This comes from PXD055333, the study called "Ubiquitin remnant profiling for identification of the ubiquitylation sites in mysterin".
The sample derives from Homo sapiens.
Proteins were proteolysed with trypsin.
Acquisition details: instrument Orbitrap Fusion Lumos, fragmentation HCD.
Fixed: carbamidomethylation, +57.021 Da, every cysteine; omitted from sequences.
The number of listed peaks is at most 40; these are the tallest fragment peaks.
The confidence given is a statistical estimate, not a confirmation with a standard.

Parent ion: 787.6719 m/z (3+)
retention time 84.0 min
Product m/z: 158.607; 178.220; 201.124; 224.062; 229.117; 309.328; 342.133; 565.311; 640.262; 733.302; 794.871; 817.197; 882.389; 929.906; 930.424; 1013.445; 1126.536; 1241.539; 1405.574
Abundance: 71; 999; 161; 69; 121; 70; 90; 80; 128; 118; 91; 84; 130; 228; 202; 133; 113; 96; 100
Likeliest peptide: VENCPDELYDIMK[GG]M[Oxidation]CWK (probable, 90%)
Mods: a diglycine remnant of ubiquitin on K13 and oxidation on M14
Calculated mass: 2359.9945 Da
Intensity explained: 32%
Cleavages seen: 5 of 16
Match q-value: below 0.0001
Source protein: Tyrosine-protein kinase Lyn (LYN, P07948)
Protein positions: 465-481
Organism: Homo sapiens
Precursor neutral mass: 2359.994 Da
Order not fixed by the main ion series: V1-E2, N3-C4, P5-Y9, D10-M12, M14-K17
Explained peaks: 929.906 -> y13^2, 201.124 -> a2, 882.389 -> y5, 640.262 -> y4, 229.117 -> b2, 733.302 -> internal PDELYD, 1241.539 -> y8